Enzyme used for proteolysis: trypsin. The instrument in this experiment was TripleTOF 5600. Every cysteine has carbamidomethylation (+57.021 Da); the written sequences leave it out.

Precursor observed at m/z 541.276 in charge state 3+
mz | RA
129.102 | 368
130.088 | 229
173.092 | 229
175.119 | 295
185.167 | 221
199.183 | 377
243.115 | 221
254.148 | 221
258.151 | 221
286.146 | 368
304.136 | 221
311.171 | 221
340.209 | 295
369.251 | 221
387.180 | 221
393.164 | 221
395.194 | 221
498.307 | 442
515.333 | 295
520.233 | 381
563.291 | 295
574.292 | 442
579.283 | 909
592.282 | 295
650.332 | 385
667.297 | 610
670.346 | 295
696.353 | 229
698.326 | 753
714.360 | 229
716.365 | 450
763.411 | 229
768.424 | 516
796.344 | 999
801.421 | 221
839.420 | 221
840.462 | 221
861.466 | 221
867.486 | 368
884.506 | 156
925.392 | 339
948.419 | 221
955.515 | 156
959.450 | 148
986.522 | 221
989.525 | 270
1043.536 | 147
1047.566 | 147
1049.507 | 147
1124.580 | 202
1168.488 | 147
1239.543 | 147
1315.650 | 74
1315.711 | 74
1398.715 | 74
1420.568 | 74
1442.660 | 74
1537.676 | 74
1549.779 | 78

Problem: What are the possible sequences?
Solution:
1. RVLEKAEEFGCQR (prob. 0.99)

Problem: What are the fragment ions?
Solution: 175.119 y1, 286.146 y2-NH3, 498.307 b4, 520.233 y4, 667.297 y5, 796.344 y6, 925.392 y7, 955.515 b8

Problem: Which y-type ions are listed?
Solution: y1, y4, y5, y6 and y7.